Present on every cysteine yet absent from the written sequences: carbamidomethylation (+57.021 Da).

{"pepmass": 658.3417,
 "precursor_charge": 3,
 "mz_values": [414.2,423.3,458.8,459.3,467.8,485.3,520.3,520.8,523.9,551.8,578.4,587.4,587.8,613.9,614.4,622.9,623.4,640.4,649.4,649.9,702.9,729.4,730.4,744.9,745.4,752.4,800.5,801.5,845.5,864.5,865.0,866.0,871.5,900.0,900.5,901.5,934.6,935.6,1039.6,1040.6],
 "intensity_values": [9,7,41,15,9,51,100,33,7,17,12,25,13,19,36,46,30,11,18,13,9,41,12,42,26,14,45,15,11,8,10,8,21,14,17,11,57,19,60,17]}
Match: IHLDPISSAPAAADEPNVR
Estimated confidence: 0.90
Modifications: none
Elemental formula: C85H137N25O29
Theoretical neutral mass: 1972.0014 Da
Precursor neutral mass: 1972.003 Da
Residues the ladder does not order: I1-A9, P10-A11, P16-V18
Peak labels: {"423.3": "b8-H2O^2+", "458.8": "b9-H2O^2+", "467.8": "b9^2+", "485.3": "y4", "520.3": "y10^2+", "551.8": "b11^2+", "578.4": "b12-H2O^2+", "587.4": "b12^2+", "613.9": "b13-H2O^2+", "614.4": "y5", "622.9": "b13^2+", "729.4": "y6", "730.4": "y6 13C", "744.9": "b15^2+", "800.5": "y7", "801.5": "y7 13C", "845.5": "b8-H2O", "871.5": "y8", "900.0": "b18^2+", "934.6": "b9", "935.6": "b9 13C", "1039.6": "y10", "1040.6": "y10 13C"}

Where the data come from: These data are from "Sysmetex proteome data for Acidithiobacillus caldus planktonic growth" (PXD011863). The sample was taken from Acidithiobacillus caldus. Part of a biomining project studying planktonic and mineral-attached (biofilm) cells of acidophilic bacteria during chalcopyrite bioleaching, alone or in combinations and inoculation orders. This dataset holds proteomes of planktonic Acidithiobacillus caldus cells. Protease for the digest: trypsin. The instrument used was LTQ Orbitrap Elite. Expect fragment mass errors of up to 0.5 m/z.